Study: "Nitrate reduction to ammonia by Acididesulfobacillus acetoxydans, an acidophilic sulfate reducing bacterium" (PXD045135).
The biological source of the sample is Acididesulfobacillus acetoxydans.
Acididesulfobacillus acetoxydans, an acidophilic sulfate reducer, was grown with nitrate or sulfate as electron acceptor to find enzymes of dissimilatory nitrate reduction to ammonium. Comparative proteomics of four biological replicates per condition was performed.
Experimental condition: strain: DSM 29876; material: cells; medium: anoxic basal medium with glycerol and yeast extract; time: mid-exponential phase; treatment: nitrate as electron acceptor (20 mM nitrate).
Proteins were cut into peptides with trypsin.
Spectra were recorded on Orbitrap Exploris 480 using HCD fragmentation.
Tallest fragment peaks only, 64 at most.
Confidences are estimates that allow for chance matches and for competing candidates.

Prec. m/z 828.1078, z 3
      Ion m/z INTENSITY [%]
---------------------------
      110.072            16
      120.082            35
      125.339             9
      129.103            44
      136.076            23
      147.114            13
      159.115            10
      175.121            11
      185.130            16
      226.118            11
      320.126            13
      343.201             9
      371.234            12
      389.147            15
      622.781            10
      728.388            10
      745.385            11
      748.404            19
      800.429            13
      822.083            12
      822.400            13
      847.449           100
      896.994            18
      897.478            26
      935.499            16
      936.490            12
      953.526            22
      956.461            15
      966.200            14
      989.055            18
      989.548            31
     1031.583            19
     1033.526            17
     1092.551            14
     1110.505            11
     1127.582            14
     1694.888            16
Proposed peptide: DGFSVALVPTMGYLHEGHLALVR (90%)
PTMs: none
Elemental formula: C113H176N30O31S
Calculated monoisotopic mass: 2481.2838 Da
Bond coverage: 9 of 22
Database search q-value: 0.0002
From protein: Pantothenate synthetase (panC, A0A8S0W6K1)
Position in protein: 20-42
Taxon: Acididesulfobacillus acetoxydans
Fragment ions: 110.072 imm H; 120.082 imm F; 136.076 imm Y; 175.121 y1; 185.130 internal AL; 320.126 b3; 371.234 internal SVAL; 389.147 b4-18; 748.404 y13^2; 847.449 y15^2; 896.994 y16^2; 953.526 y17^2; 956.461 b18^2; 989.055 y18^2; 989.548 y18^2 iso1; 1031.583 y9